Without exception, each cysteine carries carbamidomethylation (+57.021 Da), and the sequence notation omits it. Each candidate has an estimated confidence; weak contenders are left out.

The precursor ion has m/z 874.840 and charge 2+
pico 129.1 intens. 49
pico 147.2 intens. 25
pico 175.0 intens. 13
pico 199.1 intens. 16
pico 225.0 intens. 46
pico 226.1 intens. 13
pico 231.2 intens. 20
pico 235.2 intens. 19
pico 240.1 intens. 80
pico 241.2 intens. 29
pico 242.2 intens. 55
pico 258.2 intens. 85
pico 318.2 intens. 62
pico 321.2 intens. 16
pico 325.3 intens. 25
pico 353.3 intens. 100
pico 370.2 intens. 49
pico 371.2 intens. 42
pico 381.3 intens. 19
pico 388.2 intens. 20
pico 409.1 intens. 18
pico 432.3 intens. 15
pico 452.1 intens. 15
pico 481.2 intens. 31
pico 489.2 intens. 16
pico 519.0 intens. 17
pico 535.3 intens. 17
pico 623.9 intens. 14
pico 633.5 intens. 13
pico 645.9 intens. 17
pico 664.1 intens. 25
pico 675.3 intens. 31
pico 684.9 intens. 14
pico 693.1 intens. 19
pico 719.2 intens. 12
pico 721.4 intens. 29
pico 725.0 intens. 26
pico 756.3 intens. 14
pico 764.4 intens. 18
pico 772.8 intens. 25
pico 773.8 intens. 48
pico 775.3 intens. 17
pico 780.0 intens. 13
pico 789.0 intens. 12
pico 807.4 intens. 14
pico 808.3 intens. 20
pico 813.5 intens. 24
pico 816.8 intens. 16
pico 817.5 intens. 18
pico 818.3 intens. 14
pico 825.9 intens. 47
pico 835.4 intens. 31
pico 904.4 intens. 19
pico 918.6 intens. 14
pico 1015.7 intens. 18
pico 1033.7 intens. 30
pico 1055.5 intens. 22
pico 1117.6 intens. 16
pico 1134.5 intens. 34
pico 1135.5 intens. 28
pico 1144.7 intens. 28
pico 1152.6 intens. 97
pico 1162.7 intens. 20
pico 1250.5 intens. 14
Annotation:
y2-H2O+	231.2
b2-H2O+	240.1
b2+	258.2
y3-H3PO4+	318.2
b3-H2O+	353.3
y4-H3PO4+	432.3
b4-H2O+	481.2
y5-H3PO4+	489.2
y7-H3PO4+	675.3
y7-NH3+	756.3
precursor-H3PO4++	825.9
y9-H3PO4+	918.6
b9+	1033.7
y10-H3PO4+	1055.5
b10-H2O+	1144.7
y11-H3PO4+	1152.6
b10+	1162.7
y11+	1250.5
What it could be: {"EQLQPHENGEGNS(ph)ET": 0.60, "EQLQPHENGEGNSET(ph)": 0.35}
These differ only in where the modification sits.
Protein's organism: Homo sapiens

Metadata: Organism: Homo sapiens. Mass spectrometer: Orbitrap Fusion Lumos. MS2 resolution: low (0.5 m/z tolerance).